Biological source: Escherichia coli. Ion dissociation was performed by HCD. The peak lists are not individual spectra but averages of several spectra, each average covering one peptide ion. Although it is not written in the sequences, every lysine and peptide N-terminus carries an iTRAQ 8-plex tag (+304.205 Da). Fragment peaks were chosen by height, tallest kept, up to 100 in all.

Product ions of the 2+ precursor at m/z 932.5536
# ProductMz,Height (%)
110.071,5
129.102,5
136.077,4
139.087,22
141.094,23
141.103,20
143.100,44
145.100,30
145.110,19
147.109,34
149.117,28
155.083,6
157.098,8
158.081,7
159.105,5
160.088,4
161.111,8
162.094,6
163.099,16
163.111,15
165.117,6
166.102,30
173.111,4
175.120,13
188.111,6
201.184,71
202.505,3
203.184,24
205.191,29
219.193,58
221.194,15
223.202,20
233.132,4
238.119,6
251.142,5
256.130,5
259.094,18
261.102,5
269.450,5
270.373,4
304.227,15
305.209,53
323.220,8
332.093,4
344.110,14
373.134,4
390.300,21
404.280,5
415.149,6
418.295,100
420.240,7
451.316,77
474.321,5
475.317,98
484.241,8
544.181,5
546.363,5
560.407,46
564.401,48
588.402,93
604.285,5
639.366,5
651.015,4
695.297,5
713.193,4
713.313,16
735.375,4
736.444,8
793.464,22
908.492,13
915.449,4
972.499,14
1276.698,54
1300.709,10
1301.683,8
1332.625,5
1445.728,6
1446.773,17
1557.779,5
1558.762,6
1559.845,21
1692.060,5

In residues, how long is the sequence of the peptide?
12 residues.

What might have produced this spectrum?
IGLPGTIDNDIK
Confidence: firm, 99%
Competing matches: n/a

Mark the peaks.
m/z 418.295: b1
m/z 475.317: b2
m/z 588.402: b3
m/z 451.316: y1
m/z 1276.698: y9
m/z 305.209: cleaved tag
m/z 564.401: y2
m/z 560.407: a3
m/z 793.464: y4
m/z 390.300: a1
m/z 908.492: y5
m/z 1300.709: b10
m/z 484.241: int PGTID
m/z 155.083: int PG
m/z 238.119: int PGT-H2O
m/z 256.130: int PGT

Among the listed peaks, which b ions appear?
b1, b2, b3 and b10.

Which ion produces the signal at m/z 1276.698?
It is y9 at m/z 1276.698: the last 9 residues (PGTIDNDIK), charge 1+.